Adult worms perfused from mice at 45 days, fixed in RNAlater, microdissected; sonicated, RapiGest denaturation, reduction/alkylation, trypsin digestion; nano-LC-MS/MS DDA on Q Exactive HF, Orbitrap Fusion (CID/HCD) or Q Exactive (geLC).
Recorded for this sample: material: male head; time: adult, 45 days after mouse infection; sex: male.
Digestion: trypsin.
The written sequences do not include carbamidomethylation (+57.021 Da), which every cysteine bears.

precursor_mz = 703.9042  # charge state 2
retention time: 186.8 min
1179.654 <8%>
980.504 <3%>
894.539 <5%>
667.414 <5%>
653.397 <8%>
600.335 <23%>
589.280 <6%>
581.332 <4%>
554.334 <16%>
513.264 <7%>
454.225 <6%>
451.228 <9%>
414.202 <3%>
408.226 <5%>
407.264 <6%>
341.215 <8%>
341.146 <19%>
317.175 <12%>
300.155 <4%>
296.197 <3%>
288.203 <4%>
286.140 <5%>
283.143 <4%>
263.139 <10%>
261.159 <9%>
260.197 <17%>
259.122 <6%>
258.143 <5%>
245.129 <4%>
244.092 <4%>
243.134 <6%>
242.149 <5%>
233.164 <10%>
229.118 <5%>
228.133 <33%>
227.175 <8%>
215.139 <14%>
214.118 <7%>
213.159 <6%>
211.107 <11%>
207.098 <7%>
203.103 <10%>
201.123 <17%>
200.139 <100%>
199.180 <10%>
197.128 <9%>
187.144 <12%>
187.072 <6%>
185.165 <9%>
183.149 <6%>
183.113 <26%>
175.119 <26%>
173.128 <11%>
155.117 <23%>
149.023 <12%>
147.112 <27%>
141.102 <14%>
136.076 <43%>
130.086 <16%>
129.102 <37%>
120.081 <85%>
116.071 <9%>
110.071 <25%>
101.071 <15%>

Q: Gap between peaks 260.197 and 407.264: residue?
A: Observed difference: 147.067. Matching residue: phenylalanine (F). Residue mass: 147.068.

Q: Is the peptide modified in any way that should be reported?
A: No.

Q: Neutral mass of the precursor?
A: Neutral mass = 2 × (m/z − 1.00728) = 1405.794 Da.

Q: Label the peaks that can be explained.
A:
  147.11 y1 +K
  260.20 y2 +I
  407.26 y3 +F
  554.33 y4 +F
  667.41 y5 +L
  894.54 y7 +NL
  228.13 b2 +NI
  414.20 b4 +GE
  513.26 b5 +V
  129.10 y1-H2O
  130.09 y1-NH3
  581.33 y10-H2O++
  211.11 b2-NH3
  200.14 a2
  286.14 int. GEV
  300.16 int. IGE
  341.22 int. NLL
  408.23 int. LFF
  120.08 imm. F

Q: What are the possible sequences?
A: {"NIGEVNLLFFIK": 0.99}